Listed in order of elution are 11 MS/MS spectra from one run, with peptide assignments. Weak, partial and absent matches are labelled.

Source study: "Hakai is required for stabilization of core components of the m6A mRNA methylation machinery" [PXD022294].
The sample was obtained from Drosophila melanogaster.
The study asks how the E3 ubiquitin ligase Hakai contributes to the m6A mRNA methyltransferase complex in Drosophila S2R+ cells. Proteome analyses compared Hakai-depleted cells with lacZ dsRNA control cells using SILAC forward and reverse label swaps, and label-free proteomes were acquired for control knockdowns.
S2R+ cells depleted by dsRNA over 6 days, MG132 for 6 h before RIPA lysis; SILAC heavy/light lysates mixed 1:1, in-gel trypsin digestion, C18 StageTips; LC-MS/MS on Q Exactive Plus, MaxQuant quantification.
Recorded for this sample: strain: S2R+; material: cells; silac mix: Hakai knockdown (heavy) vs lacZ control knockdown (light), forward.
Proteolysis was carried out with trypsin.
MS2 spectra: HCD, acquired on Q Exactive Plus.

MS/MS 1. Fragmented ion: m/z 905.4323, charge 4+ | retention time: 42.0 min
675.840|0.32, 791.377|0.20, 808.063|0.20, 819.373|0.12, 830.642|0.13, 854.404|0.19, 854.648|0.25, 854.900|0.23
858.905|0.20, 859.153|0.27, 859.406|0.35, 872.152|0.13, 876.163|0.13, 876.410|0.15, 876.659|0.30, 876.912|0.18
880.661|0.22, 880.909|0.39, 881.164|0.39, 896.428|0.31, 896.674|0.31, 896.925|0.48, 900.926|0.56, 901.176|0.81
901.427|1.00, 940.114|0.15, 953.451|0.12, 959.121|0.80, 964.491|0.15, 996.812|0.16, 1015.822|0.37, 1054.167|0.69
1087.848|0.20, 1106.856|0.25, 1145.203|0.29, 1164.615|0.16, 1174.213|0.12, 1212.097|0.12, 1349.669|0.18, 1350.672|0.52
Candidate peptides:
#1 VSNGTN(deam)GIGNGSHPQQHSSTVQHQTVTDYARPNK via the M+1 peak 0.15
#2 VSN(deam)GTNGIGNGSHPQQHSSTVQHQTVTDYARPNK via the M+1 peak 0.15
#3 VSNGTNGIGN(deam)GSHPQQHSSTVQHQTVTDYARPNK via the M+1 peak 0.10
Annotated peaks (first sequence):
675.840|0.32 unassigned, 791.377|0.20 unassigned, 808.063|0.20 y(21)(3+), 819.373|0.12 unassigned, 830.642|0.13 unassigned, 854.404|0.19 unassigned, 854.648|0.25 unassigned, 854.900|0.23 unassigned
858.905|0.20 unassigned, 859.153|0.27 unassigned, 859.406|0.35 unassigned, 872.152|0.13 unassigned, 876.163|0.13 unassigned, 876.410|0.15 unassigned, 876.659|0.30 unassigned, 876.912|0.18 unassigned
880.661|0.22 unassigned, 880.909|0.39 unassigned, 881.164|0.39 unassigned, 896.428|0.31 unassigned, 896.674|0.31 unassigned, 896.925|0.48 unassigned, 900.926|0.56 precursor-NH3(4+), 901.176|0.81 precursor-NH3(4+) isotope
901.427|1.00 precursor-NH3(4+) 2nd isotope, 940.114|0.15 unassigned, 953.451|0.12 unassigned, 959.121|0.80 unassigned, 964.491|0.15 y(8), 996.812|0.16 unassigned, 1015.822|0.37 unassigned, 1054.167|0.69 unassigned
1087.848|0.20 unassigned, 1106.856|0.25 unassigned, 1145.203|0.29 unassigned, 1164.615|0.16 y(10), 1174.213|0.12 unassigned, 1212.097|0.12 unassigned, 1349.669|0.18 unassigned, 1350.672|0.52 unassigned

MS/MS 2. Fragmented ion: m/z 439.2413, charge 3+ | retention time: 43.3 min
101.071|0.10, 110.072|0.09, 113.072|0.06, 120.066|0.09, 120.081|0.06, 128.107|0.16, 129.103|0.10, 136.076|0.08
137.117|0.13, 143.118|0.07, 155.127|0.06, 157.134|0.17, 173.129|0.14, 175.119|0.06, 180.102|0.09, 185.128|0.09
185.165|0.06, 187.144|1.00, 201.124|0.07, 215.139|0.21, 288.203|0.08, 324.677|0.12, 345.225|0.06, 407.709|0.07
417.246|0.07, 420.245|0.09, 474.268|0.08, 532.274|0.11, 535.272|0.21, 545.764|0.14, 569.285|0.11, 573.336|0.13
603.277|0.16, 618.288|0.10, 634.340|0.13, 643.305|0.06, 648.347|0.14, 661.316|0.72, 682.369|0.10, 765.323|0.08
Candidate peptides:
#1 GM(ox)DK(+8)LIVDAHGK(+8) 0.75
Annotated peaks:
101.071|0.10 unassigned, 110.072|0.09 imm H, 113.072|0.06 unassigned, 120.066|0.09 unassigned, 120.081|0.06 unassigned, 128.107|0.16 unassigned, 129.103|0.10 unassigned, 136.076|0.08 unassigned
137.117|0.13 y(1)-H2O, 143.118|0.07 unassigned, 155.127|0.06 y(1), 157.134|0.17 unassigned, 173.129|0.14 unassigned, 175.119|0.06 unassigned, 180.102|0.09 unassigned, 185.128|0.09 unassigned
185.165|0.06 unassigned, 187.144|1.00 unassigned, 201.124|0.07 unassigned, 215.139|0.21 unassigned, 288.203|0.08 unassigned, 324.677|0.12 unassigned, 345.225|0.06 unassigned, 407.709|0.07 unassigned
417.246|0.07 unassigned, 420.245|0.09 y(4), 474.268|0.08 unassigned, 532.274|0.11 unassigned, 535.272|0.21 y(5), 545.764|0.14 unassigned, 569.285|0.11 b(5), 573.336|0.13 unassigned
603.277|0.16 unassigned, 618.288|0.10 unassigned, 634.340|0.13 y(6), 643.305|0.06 unassigned, 648.347|0.14 unassigned, 661.316|0.72 unassigned, 682.369|0.10 b(6), 765.323|0.08 unassigned

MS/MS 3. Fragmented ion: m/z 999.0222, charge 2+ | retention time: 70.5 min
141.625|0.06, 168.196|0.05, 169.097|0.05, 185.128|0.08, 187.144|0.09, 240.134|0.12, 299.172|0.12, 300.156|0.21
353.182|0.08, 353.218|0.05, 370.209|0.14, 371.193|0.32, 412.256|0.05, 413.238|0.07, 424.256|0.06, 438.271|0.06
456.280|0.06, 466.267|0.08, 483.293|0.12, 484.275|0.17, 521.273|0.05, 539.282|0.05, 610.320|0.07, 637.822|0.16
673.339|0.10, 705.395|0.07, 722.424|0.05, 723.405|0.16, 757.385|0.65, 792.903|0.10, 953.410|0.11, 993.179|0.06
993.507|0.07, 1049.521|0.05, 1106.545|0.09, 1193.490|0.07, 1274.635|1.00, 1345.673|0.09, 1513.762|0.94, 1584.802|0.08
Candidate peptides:
#1 IAN(deam)LAPAAPAGGSSAAASASAAAK 0.85
Share of listed intensity explained: 78% | Cleavages seen: 8 of 23
Annotated peaks:
141.625|0.06 unassigned, 168.196|0.05 unassigned, 169.097|0.05 int AP, 185.128|0.08 b(2), 187.144|0.09 unassigned, 240.134|0.12 int APA, 299.172|0.12 unassigned, 300.156|0.21 b(3)
353.182|0.08 unassigned, 353.218|0.05 int LAPA, 370.209|0.14 unassigned, 371.193|0.32 int AN(deam)LA, 412.256|0.05 unassigned, 413.238|0.07 b(4), 424.256|0.06 unassigned, 438.271|0.06 unassigned
456.280|0.06 a(5), 466.267|0.08 b(5)-H2O, 483.293|0.12 unassigned, 484.275|0.17 b(5), 521.273|0.05 unassigned, 539.282|0.05 unassigned, 610.320|0.07 unassigned, 637.822|0.16 y(16)(2+)
673.339|0.10 y(17)(2+), 705.395|0.07 b(8)-H2O, 722.424|0.05 unassigned, 723.405|0.16 b(8), 757.385|0.65 y(19)(2+), 792.903|0.10 y(20)(2+), 953.410|0.11 unassigned, 993.179|0.06 unassigned
993.507|0.07 unassigned, 1049.521|0.05 y(13), 1106.545|0.09 y(14), 1193.490|0.07 unassigned, 1274.635|1.00 y(16), 1345.673|0.09 y(17), 1513.762|0.94 y(19), 1584.802|0.08 y(20)

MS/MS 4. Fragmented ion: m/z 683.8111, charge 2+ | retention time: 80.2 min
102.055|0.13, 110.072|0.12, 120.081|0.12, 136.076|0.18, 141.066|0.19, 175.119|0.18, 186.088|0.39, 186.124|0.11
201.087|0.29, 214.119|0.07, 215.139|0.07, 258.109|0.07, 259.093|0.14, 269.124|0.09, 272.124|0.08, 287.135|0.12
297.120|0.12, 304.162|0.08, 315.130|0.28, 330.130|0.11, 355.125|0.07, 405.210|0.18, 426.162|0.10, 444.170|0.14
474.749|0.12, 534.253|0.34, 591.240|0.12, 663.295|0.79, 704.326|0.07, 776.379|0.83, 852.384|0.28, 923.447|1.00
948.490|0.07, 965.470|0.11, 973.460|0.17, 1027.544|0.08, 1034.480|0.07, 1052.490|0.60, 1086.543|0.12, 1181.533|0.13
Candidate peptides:
#1 GGAEQ(deam)FLEETER 0.99
Share of listed intensity explained: 77% | Cleavages seen: 9 of 11
Annotated peaks:
102.055|0.13 imm E, 110.072|0.12 unassigned, 120.081|0.12 imm F, 136.076|0.18 unassigned, 141.066|0.19 unassigned, 175.119|0.18 y(1), 186.088|0.39 b(3), 186.124|0.11 unassigned
201.087|0.29 int AE, 214.119|0.07 unassigned, 215.139|0.07 unassigned, 258.109|0.07 int GAE, 259.093|0.14 int EQ(deam), 269.124|0.09 unassigned, 272.124|0.08 unassigned, 287.135|0.12 y(2)-NH3
297.120|0.12 b(4)-H2O, 304.162|0.08 y(2), 315.130|0.28 b(4), 330.130|0.11 int AEQ(deam), 355.125|0.07 unassigned, 405.210|0.18 y(3), 426.162|0.10 b(5)-H2O, 444.170|0.14 b(5)
474.749|0.12 unassigned, 534.253|0.34 y(4), 591.240|0.12 b(6), 663.295|0.79 y(5), 704.326|0.07 b(7), 776.379|0.83 y(6), 852.384|0.28 unassigned, 923.447|1.00 y(7)
948.490|0.07 unassigned, 965.470|0.11 unassigned, 973.460|0.17 unassigned, 1027.544|0.08 unassigned, 1034.480|0.07 y(8)-H2O, 1052.490|0.60 y(8), 1086.543|0.12 unassigned, 1181.533|0.13 y(9)

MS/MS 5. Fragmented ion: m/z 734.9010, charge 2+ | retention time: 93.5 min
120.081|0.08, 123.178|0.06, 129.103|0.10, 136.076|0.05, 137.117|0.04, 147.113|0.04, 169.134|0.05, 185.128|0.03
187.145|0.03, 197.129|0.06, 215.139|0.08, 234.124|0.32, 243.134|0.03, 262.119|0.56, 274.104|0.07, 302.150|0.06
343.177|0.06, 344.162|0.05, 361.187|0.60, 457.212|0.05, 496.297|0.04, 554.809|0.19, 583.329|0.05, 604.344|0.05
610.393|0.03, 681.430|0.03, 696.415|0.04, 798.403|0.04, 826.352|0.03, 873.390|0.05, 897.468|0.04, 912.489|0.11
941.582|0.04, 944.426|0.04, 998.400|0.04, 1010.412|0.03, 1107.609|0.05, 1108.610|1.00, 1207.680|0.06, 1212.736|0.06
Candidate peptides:
#1 NFVPVSELSGQVGK(+8) 0.90
Share of listed intensity explained: 78% | Cleavages seen: 6 of 13
Annotated peaks:
120.081|0.08 imm F, 123.178|0.06 unassigned, 129.103|0.10 unassigned, 136.076|0.05 unassigned, 137.117|0.04 y(1)-H2O, 147.113|0.04 unassigned, 169.134|0.05 int VP-CO, 185.128|0.03 unassigned
187.145|0.03 unassigned, 197.129|0.06 int VP, 215.139|0.08 int EL-CO, 234.124|0.32 a(2), 243.134|0.03 int EL, 262.119|0.56 b(2), 274.104|0.07 unassigned, 302.150|0.06 unassigned
343.177|0.06 b(3)-H2O, 344.162|0.05 b(3)-NH3, 361.187|0.60 b(3), 457.212|0.05 unassigned, 496.297|0.04 y(5), 554.809|0.19 y(11)(2+), 583.329|0.05 y(6), 604.344|0.05 y(12)(2+)
610.393|0.03 unassigned, 681.430|0.03 unassigned, 696.415|0.04 y(7), 798.403|0.04 unassigned, 826.352|0.03 unassigned, 873.390|0.05 unassigned, 897.468|0.04 unassigned, 912.489|0.11 y(9)
941.582|0.04 unassigned, 944.426|0.04 unassigned, 998.400|0.04 unassigned, 1010.412|0.03 unassigned, 1107.609|0.05 unassigned, 1108.610|1.00 y(11), 1207.680|0.06 y(12), 1212.736|0.06 unassigned

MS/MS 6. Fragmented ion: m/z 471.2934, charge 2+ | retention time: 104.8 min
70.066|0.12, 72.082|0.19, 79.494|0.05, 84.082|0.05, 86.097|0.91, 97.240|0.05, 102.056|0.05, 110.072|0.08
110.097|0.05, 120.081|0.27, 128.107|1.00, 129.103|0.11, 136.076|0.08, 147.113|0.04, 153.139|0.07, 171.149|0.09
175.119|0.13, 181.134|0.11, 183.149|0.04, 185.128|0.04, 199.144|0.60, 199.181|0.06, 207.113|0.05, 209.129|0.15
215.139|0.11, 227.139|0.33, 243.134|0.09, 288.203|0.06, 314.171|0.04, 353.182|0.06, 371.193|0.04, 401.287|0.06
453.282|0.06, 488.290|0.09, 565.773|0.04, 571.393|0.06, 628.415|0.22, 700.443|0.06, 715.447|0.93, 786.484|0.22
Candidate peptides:
#1 (ac)-LASGVALLR 0.85
Share of listed intensity explained: 74% | Cleavages seen: 7 of 8
Annotated peaks:
70.066|0.12 unassigned, 72.082|0.19 imm V, 79.494|0.05 unassigned, 84.082|0.05 unassigned, 86.097|0.91 imm L/I, 97.240|0.05 unassigned, 102.056|0.05 unassigned, 110.072|0.08 unassigned
110.097|0.05 unassigned, 120.081|0.27 unassigned, 128.107|1.00 a(1), 129.103|0.11 unassigned, 136.076|0.08 unassigned, 147.113|0.04 unassigned, 153.139|0.07 unassigned, 171.149|0.09 unassigned
175.119|0.13 y(1), 181.134|0.11 unassigned, 183.149|0.04 unassigned, 185.128|0.04 int AL, 199.144|0.60 a(2), 199.181|0.06 unassigned, 207.113|0.05 unassigned, 209.129|0.15 b(2)-H2O
215.139|0.11 unassigned, 227.139|0.33 b(2), 243.134|0.09 unassigned, 288.203|0.06 y(2), 314.171|0.04 b(3), 353.182|0.06 b(4)-H2O, 371.193|0.04 b(4), 401.287|0.06 y(3)
453.282|0.06 unassigned, 488.290|0.09 unassigned, 565.773|0.04 unassigned, 571.393|0.06 y(5), 628.415|0.22 y(6), 700.443|0.06 unassigned, 715.447|0.93 y(7), 786.484|0.22 y(8)

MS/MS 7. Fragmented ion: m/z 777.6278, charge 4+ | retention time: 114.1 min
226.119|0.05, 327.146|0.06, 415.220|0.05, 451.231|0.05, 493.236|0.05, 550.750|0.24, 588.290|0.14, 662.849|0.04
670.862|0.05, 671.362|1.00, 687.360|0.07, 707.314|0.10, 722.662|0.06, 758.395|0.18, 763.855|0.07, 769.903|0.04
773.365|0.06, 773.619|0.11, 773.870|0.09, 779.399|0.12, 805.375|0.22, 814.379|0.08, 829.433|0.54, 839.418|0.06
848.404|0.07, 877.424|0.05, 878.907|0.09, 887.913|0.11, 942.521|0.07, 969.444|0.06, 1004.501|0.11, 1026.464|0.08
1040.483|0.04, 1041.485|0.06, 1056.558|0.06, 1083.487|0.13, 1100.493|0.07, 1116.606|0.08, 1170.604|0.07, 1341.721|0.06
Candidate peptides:
#1 (+26)-HYHAAIEHDPTDITFYNNIAAVHFER 0.50
Annotated peaks:
226.119|0.05 y(3)(2+), 327.146|0.06 b(2), 415.220|0.05 y(7)(2+), 451.231|0.05 y(3), 493.236|0.05 b(8)(2+), 550.750|0.24 b(9)(2+), 588.290|0.14 y(4), 662.849|0.04 unassigned
670.862|0.05 unassigned, 671.362|1.00 unassigned, 687.360|0.07 y(5), 707.314|0.10 b(12)(2+), 722.662|0.06 b(18)(3+), 758.395|0.18 y(6), 763.855|0.07 b(13)(2+), 769.903|0.04 unassigned
773.365|0.06 precursor-NH3(4+), 773.619|0.11 precursor-NH3(4+) isotope, 773.870|0.09 precursor-NH3(4+) 2nd isotope, 779.399|0.12 unassigned, 805.375|0.22 b(14)-H2O(2+), 814.379|0.08 b(14)(2+), 829.433|0.54 y(7), 839.418|0.06 y(14)-NH3(2+)
848.404|0.07 b(7), 877.424|0.05 unassigned, 878.907|0.09 b(15)-H2O(2+), 887.913|0.11 b(15)(2+), 942.521|0.07 y(8), 969.444|0.06 b(16)(2+), 1004.501|0.11 y(17)(2+), 1026.464|0.08 b(17)(2+)
1040.483|0.04 unassigned, 1041.485|0.06 unassigned, 1056.558|0.06 y(9), 1083.487|0.13 b(18)(2+), 1100.493|0.07 b(9), 1116.606|0.08 unassigned, 1170.604|0.07 y(10), 1341.721|0.06 unassigned

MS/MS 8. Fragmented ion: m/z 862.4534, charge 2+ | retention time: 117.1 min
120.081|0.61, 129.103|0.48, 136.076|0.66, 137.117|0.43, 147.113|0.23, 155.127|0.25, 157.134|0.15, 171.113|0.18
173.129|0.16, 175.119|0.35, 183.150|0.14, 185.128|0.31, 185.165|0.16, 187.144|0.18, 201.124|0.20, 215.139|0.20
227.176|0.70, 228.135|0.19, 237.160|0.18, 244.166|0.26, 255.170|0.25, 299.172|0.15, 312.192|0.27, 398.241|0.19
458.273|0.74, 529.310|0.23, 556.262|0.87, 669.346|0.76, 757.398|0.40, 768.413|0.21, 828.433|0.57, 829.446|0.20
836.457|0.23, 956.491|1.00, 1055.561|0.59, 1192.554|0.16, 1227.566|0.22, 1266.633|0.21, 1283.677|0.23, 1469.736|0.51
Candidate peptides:
#1 (ac)-VIGEDLVQANNAPSVR 0.85
Share of listed intensity explained: 61% | Cleavages seen: 11 of 15
Annotated peaks:
120.081|0.61 unassigned, 129.103|0.48 unassigned, 136.076|0.66 unassigned, 137.117|0.43 unassigned, 147.113|0.23 unassigned, 155.127|0.25 unassigned, 157.134|0.15 unassigned, 171.113|0.18 int IG
173.129|0.16 unassigned, 175.119|0.35 y(1), 183.150|0.14 unassigned, 185.128|0.31 unassigned, 185.165|0.16 unassigned, 187.144|0.18 unassigned, 201.124|0.20 unassigned, 215.139|0.20 unassigned
227.176|0.70 a(2), 228.135|0.19 int VQ, 237.160|0.18 b(2)-H2O, 244.166|0.26 unassigned, 255.170|0.25 b(2), 299.172|0.15 int VQA, 312.192|0.27 b(3), 398.241|0.19 unassigned
458.273|0.74 y(4), 529.310|0.23 y(5), 556.262|0.87 b(5), 669.346|0.76 b(6), 757.398|0.40 y(7), 768.413|0.21 b(7), 828.433|0.57 y(8), 829.446|0.20 unassigned
836.457|0.23 unassigned, 956.491|1.00 y(9), 1055.561|0.59 y(10), 1192.554|0.16 unassigned, 1227.566|0.22 unassigned, 1266.633|0.21 b(12), 1283.677|0.23 y(12), 1469.736|0.51 y(14)

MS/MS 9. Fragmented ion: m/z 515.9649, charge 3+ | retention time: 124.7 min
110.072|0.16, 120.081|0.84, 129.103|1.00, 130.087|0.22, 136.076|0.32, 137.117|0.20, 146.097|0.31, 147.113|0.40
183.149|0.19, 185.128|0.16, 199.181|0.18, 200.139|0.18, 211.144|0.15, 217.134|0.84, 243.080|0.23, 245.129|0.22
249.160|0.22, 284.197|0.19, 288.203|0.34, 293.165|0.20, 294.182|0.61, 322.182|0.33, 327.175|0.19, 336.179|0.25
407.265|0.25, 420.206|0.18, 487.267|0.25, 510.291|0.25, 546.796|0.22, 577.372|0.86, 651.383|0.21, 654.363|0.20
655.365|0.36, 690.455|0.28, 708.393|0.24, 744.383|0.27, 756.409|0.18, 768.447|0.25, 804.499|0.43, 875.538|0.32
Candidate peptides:
#1 (+26)-AFKNPSANLGLIFK 0.75
Annotated peaks:
110.072|0.16 unassigned, 120.081|0.84 imm F, 129.103|1.00 y(1)-H2O, 130.087|0.22 y(1)-NH3, 136.076|0.32 unassigned, 137.117|0.20 unassigned, 146.097|0.31 unassigned, 147.113|0.40 y(1)
183.149|0.19 unassigned, 185.128|0.16 unassigned, 199.181|0.18 unassigned, 200.139|0.18 unassigned, 211.144|0.15 unassigned, 217.134|0.84 a(2), 243.080|0.23 unassigned, 245.129|0.22 b(2)
249.160|0.22 unassigned, 284.197|0.19 int LGL, 288.203|0.34 unassigned, 293.165|0.20 unassigned, 294.182|0.61 y(2), 322.182|0.33 unassigned, 327.175|0.19 b(6)-H2O(2+), 336.179|0.25 b(6)(2+)
407.265|0.25 y(3), 420.206|0.18 b(8)-NH3(2+), 487.267|0.25 b(4), 510.291|0.25 precursor-NH3(3+), 546.796|0.22 unassigned, 577.372|0.86 y(5), 651.383|0.21 y(12)(2+), 654.363|0.20 unassigned
655.365|0.36 unassigned, 690.455|0.28 y(6), 708.393|0.24 unassigned, 744.383|0.27 unassigned, 756.409|0.18 unassigned, 768.447|0.25 unassigned, 804.499|0.43 y(7), 875.538|0.32 y(8)

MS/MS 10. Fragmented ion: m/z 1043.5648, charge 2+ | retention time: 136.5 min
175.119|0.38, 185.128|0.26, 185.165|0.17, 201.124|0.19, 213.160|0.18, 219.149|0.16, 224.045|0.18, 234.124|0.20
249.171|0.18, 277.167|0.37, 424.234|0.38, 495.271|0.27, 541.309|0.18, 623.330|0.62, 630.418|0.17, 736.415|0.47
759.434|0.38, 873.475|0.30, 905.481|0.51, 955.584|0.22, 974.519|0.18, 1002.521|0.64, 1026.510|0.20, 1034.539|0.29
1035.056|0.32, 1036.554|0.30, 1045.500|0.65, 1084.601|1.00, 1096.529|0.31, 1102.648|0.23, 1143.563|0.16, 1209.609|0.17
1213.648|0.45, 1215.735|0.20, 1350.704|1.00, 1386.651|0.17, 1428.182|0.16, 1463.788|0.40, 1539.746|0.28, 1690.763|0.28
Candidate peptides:
#1 (+26)-LHFAQLHEPIDTLAEAVR 0.90
Share of listed intensity explained: 62% | Cleavages seen: 9 of 17
Annotated peaks:
175.119|0.38 y(1), 185.128|0.26 int LA, 185.165|0.17 unassigned, 201.124|0.19 unassigned, 213.160|0.18 unassigned, 219.149|0.16 unassigned, 224.045|0.18 unassigned, 234.124|0.20 unassigned
249.171|0.18 a(2), 277.167|0.37 b(2), 424.234|0.38 b(3), 495.271|0.27 b(4), 541.309|0.18 unassigned, 623.330|0.62 b(5), 630.418|0.17 unassigned, 736.415|0.47 b(6)
759.434|0.38 y(7), 873.475|0.30 b(7), 905.481|0.51 y(16)(2+), 955.584|0.22 unassigned, 974.519|0.18 a(8), 1002.521|0.64 b(8), 1026.510|0.20 unassigned, 1034.539|0.29 unassigned
1035.056|0.32 precursor-NH3(2+), 1036.554|0.30 unassigned, 1045.500|0.65 unassigned, 1084.601|1.00 y(10), 1096.529|0.31 unassigned, 1102.648|0.23 unassigned, 1143.563|0.16 unassigned, 1209.609|0.17 unassigned
1213.648|0.45 y(11), 1215.735|0.20 unassigned, 1350.704|1.00 y(12), 1386.651|0.17 unassigned, 1428.182|0.16 unassigned, 1463.788|0.40 y(13), 1539.746|0.28 unassigned, 1690.763|0.28 unassigned

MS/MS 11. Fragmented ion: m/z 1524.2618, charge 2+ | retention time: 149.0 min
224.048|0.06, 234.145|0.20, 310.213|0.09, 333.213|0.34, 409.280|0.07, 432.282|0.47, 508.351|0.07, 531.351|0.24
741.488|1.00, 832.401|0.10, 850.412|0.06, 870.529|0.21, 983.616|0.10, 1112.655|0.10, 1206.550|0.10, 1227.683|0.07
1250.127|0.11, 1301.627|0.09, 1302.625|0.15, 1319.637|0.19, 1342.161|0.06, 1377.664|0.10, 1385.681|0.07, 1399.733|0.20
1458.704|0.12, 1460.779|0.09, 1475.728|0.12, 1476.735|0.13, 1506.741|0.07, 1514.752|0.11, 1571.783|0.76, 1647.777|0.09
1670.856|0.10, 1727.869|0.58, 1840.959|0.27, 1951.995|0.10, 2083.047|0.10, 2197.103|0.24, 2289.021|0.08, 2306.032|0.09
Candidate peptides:
#1 LYSWGSGVNNQLGVGDGDDELEPIVVVSK via the M+1 peak 0.99
Share of listed intensity explained: 93% | Cleavages seen: 19 of 28
Annotated peaks:
224.048|0.06 unassigned, 234.145|0.20 y(2), 310.213|0.09 int PIV, 333.213|0.34 y(3), 409.280|0.07 int PIVV, 432.282|0.47 y(4), 508.351|0.07 int PIVVV, 531.351|0.24 y(5)
741.488|1.00 y(7), 832.401|0.10 b(8)-H2O, 850.412|0.06 b(8), 870.529|0.21 y(8), 983.616|0.10 y(9), 1112.655|0.10 y(10), 1206.550|0.10 b(11), 1227.683|0.07 y(11)
1250.127|0.11 unassigned, 1301.627|0.09 b(12)-H2O, 1302.625|0.15 b(12)-H2O isotope, 1319.637|0.19 b(12), 1342.161|0.06 y(26)(2+), 1377.664|0.10 unassigned, 1385.681|0.07 y(27)(2+), 1399.733|0.20 y(13)
1458.704|0.12 b(14)-NH3, 1460.779|0.09 unassigned, 1475.728|0.12 b(14), 1476.735|0.13 b(14) isotope, 1506.741|0.07 unassigned, 1514.752|0.11 y(14), 1571.783|0.76 y(15), 1647.777|0.09 b(16)
1670.856|0.10 y(16), 1727.869|0.58 y(17), 1840.959|0.27 y(18), 1951.995|0.10 y(19)-NH3, 2083.047|0.10 y(20), 2197.103|0.24 y(21), 2289.021|0.08 unassigned, 2306.032|0.09 b(22)